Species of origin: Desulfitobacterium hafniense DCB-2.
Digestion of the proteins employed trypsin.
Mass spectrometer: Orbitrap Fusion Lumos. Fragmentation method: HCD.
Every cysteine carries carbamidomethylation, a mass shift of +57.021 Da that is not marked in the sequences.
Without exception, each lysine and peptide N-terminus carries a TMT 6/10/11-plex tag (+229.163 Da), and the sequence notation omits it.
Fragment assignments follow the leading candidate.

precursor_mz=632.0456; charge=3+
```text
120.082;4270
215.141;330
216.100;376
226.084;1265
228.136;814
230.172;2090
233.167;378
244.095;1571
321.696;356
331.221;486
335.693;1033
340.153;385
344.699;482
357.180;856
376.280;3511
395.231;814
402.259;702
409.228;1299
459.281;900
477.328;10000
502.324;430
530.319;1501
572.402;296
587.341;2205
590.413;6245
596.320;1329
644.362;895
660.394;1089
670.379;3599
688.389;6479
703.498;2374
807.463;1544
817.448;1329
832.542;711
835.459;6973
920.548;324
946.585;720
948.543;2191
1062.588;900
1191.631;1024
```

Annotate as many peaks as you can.
ion	m/z
y1 +K	376.28
y2 +T	477.33
y3 +I	590.41
y4 +L	703.50
y5 +E	832.54
y6 +N	946.59
b1 +T	331.22
b2 +A	402.26
b3 +G	459.28
b4 +A	530.32
b5 +G	587.34
b6 +T	688.39
b7 +F	835.46
b8 +L	948.54
b9 +N	1062.59
b10 +E	1191.63
y3-H2O	572.40
b6-H2O	670.38
b7-H2O	817.45
a4	502.32
a6	660.39
a7	807.46
a8	920.55
internal-IT	215.14
internal-NE-CO	216.10
internal-NE-H2O	226.08
internal-LN	228.14
internal-NE	244.10
internal-LNE	357.18
imm F	120.08
whole tag	230.17

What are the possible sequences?
TAGAGTFLNELITK
Reliability: very strong

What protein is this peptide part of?
Periplasmic binding protein (Dhaf_3249, B8G1L5), residues 217 to 230.

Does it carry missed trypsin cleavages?
Missed sites: 0.

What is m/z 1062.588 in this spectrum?
That peak, m/z 1062.588, is b9: the first 9 residues (TAGAGTFLN), charge 1+.